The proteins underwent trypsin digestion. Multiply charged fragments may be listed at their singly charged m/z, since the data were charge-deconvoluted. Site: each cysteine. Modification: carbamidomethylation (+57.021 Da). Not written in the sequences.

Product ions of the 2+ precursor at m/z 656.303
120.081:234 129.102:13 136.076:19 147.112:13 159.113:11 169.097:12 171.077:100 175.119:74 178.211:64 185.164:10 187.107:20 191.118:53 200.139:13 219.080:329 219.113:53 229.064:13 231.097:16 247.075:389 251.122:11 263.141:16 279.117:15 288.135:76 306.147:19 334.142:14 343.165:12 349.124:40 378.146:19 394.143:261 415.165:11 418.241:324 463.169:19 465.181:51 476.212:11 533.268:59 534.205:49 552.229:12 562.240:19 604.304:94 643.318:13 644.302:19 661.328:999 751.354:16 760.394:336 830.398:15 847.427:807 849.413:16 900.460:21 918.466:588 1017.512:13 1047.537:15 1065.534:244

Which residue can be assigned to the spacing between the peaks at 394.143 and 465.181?
The observed gap, 71.038, agrees with the residue mass of alanine (A), 71.037.

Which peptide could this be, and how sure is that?
#1 DMFASVGADGSVR | confident

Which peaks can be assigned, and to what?
- 175.12: y1
- 418.24: y4
- 533.27: y5
- 604.30: y6
- 661.33: y7
- 760.39: y8
- 847.43: y9
- 918.47: y10
- 1065.53: y11
- 247.08: b2
- 394.14: b3
- 465.18: b4
- 643.32: y7-H2O
- 644.30: y7-NH3
- 830.40: y9-NH3
- 900.46: y10-H2O
- 229.06: b2-H2O
- 534.21: b5-H2O
- 219.08: a2
- 159.11: int SV-CO
- 169.10: int SV-H2O
- 187.11: int SV
- 191.12: int FA-CO
- 219.11: int FA
- 251.12: int MF-CO
- 279.12: int MF
- 288.14: int FAS-H2O
- 306.15: int FAS
- 120.08: imm(F)

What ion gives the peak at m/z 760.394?
The signal at m/z 760.394 corresponds to y8, namely the last 8 residues (VGADGSVR), charge 1+.

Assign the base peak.
m/z 661.328 = y7; the last 7 residues (GADGSVR), charge 1+.